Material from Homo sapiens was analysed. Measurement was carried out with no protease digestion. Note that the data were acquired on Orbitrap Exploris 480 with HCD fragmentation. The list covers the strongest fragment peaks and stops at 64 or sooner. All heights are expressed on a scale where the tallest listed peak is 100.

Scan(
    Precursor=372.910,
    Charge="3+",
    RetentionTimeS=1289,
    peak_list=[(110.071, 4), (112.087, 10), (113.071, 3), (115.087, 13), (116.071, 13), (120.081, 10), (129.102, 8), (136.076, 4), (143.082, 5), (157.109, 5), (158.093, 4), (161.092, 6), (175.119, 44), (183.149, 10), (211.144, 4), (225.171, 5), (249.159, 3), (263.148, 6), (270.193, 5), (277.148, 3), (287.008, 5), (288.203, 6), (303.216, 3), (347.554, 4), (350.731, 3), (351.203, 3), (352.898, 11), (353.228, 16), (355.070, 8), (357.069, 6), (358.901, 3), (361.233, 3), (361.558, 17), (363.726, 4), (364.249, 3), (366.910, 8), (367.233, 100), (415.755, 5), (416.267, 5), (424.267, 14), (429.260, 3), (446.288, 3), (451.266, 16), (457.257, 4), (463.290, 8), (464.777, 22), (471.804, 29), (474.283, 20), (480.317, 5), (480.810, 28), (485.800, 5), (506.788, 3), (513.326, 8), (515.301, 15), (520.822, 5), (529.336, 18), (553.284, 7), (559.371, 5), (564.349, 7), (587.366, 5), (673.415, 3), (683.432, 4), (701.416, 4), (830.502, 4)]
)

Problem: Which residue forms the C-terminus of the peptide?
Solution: Residue: arginine (R).

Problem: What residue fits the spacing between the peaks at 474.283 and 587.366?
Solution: Gap of 113.083 observed, consistent with residue mass 113.084 for leucine or isoleucine (L/I).

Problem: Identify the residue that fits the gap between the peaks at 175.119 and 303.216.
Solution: The peaks are 128.097 apart, matching lysine (K) with residue mass 128.095.

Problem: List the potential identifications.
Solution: RLFGIRAKR - high, 99%

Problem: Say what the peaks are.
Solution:
- Imm-R-NH3, 112.087
- Imm-F, 120.081
- y1-H2O, 157.109
- y1-NH3, 158.093
- y1, 175.119
- b2, 270.193
- y2, 303.216
- y6++, 350.731
- b6-NH3++, 363.726
- p-H2O+++, 366.910
- p-NH3+++, 367.233
- y7-NH3++, 415.755
- y7++, 424.267
- a4, 446.288
- b4-NH3, 457.257
- b8-NH3++, 463.290
- b8++, 471.804
- b4, 474.283
- y8++, 480.810
- y4-NH3, 513.326
- a5, 559.371
- b5, 587.366
- y6-NH3, 683.432
- y7-NH3, 830.502

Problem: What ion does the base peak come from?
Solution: The peak at m/z 367.233 comes from p-NH3+++, that is, the whole peptide after loss of ammonia.